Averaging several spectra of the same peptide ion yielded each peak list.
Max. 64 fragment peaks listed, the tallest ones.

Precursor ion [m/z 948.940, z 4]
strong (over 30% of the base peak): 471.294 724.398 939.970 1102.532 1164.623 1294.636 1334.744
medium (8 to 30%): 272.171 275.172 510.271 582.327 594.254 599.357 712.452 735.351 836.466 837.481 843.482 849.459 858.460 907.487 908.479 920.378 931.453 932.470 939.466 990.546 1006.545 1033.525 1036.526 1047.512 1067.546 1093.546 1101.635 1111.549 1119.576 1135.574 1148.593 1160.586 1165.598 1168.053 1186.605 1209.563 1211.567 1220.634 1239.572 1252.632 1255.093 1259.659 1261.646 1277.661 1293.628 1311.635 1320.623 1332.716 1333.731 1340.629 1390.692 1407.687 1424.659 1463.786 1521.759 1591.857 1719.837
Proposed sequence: YSM(ox)PVPMM(ox)NIIN(deam)GGEHADNNVDIQEFMIQPVGAK (45%); or YSM(ox)PVPMM(ox)N(deam)IINGGEHADNNVDIQEFMIQPVGAK (10%); or YSM(ox)PVPM(ox)MN(deam)IINGGEHADNNVDIQEFMIQPVGAK (10%); or YSM(ox)PVPMM(ox)NIINGGEHADNN(deam)VDIQEFMIQPVGAK (10%)
The doubt is over which residue is modified.
Fragment assignments for the leading candidate:
| m/z | ion |
|---|---|
| 275.172 | y3 |
| 471.294 | y5 |
| 582.327 | y6-NH3 |
| 594.254 | b5 |
| 599.357 | y6 |
| 712.452 | y7 |
| 843.482 | y8 |
| 990.546 | y9 |
| 1102.532 | y10-NH3 |
| 1119.576 | y10 |
| 1424.659 | b12 |

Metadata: The sample originates from Escherichia coli. How were the ions fragmented? By HCD.